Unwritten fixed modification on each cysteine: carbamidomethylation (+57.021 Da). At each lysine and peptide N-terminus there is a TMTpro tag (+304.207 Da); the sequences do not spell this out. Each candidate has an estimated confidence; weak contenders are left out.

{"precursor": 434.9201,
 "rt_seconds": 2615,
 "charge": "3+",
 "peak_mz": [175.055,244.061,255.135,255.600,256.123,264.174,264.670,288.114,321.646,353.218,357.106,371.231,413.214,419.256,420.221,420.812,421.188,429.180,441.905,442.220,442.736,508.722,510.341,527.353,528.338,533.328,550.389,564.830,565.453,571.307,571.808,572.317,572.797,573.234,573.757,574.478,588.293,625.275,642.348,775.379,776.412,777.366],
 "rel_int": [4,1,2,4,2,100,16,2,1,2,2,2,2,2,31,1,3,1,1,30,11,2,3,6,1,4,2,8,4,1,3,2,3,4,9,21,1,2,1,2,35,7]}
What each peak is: y4 2+ at 264.17, y4 at 527.35, b2 at 533.33, b7 2+ at 564.83, y5 at 642.35, b4 at 776.41
Best candidate: DLQDPVRR, very high
Modifications: only the fixed ones; Intensity explained: 45%; Bond coverage: 4 of 7; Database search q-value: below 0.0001; Neutral mass: 1301.738 Da; Stretches of unproven order: D1-L2, P5-R7

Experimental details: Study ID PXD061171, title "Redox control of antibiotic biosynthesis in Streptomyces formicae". Sample organism: Streptomyces formicae. Experimental condition: material: whole-cell biomass; medium: SFM agar; time: 5 days growth. Proteolysis: trypsin. Measured on Orbitrap Eclipse (CID).